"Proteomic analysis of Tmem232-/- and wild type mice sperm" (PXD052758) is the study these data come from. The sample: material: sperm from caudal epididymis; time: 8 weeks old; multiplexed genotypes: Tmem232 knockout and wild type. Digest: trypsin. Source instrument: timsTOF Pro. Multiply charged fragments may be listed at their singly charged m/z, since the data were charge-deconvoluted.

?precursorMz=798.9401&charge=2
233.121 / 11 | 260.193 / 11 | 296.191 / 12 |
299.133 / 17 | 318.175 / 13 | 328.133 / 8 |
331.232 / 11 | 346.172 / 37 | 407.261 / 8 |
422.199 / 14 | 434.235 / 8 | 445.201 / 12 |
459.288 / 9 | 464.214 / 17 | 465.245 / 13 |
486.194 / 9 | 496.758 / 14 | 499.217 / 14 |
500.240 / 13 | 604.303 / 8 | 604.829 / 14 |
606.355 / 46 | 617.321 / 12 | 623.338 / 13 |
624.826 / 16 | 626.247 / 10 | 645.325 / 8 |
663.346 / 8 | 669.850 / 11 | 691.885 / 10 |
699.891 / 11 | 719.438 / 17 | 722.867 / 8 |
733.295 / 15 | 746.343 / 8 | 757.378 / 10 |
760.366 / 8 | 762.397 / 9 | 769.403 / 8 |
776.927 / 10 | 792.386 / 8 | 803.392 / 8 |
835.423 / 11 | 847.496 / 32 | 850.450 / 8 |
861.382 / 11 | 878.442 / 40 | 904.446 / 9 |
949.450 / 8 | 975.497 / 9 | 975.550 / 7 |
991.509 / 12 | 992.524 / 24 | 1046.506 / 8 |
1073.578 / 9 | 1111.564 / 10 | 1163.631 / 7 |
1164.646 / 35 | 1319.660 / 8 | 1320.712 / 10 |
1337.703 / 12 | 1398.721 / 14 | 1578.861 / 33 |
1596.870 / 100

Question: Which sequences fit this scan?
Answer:
1. KAYATSQQIFQAIK - confident

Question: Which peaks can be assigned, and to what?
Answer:
  260.19 y2
  331.23 y3
  346.17 b3-NH3
  434.24 b4
  445.20 int(TSQQ)
  459.29 y4
  604.30 b6-H2O
  606.36 y5
  719.44 y6
  847.50 y7
  975.55 y8
  991.51 b9
  1163.63 y10
  1319.66 b12-H2O

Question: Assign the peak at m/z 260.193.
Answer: Ion: y2. m/z: 260.193. Corresponds to the last 2 residues (IK), charge 1+.

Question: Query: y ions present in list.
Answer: y2, y3, y4, y5, y6, y7, y8 and y10.